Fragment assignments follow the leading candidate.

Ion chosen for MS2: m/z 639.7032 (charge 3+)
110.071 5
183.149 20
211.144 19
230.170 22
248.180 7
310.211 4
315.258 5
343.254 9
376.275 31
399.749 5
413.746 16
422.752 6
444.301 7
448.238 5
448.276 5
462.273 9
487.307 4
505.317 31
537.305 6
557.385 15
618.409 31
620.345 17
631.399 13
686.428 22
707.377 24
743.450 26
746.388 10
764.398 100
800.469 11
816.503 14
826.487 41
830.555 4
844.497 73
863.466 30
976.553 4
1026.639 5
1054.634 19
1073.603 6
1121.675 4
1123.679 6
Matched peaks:
376.28: y1 +K[TMT6plex]
505.32: y2 +E
620.35: y3 +D
707.38: y4 +S
764.40: y5 +G
863.47: y6 +V
976.55: y7 +L
1073.60: y8 +P
537.31: y8^2+
343.25: b1 +[TMT6plex]-I
444.30: b2 +T
557.39: b3 +L
686.43: b4 +E
743.45: b5 +G
844.50: b6 +T
1054.63: b8 +PL
487.31: y2-H2O
746.39: y5-H2O
826.49: b6-H2O
315.26: a1
816.50: a6
1026.64: a8
183.15: PL-CO internal
211.14: PL internal
310.21: PLV internal
230.17: intact tag
Shortlist: {"[TMT6plex]-ITLEGTPLVGSDEK[TMT6plex]": 0.99}
Chemical formula: C79[13C]8H147N17[15N]2O28
Monoisotopic mass: 1916.0872 Da
Precursor error: +0.3 ppm
Explained intensity: 81%
Bonds covered: 13 of 13
Neutral mass: 1916.088 Da
Residues whose order the peaks leave open: none

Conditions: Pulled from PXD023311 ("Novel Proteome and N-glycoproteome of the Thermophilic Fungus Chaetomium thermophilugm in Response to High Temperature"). The sample was sourced from Thermochaetoides thermophila. Conditions of this sample: strain: CGMCC 3.17990; material: mycelium; medium: CCM medium; time: 3 days growth; temperature: 30, 50 and 55 °C mixed in one TMT set; fraction: 15. Proteins were digested with trypsin. Precursors were fragmented using HCD; instrument: Q Exactive Plus.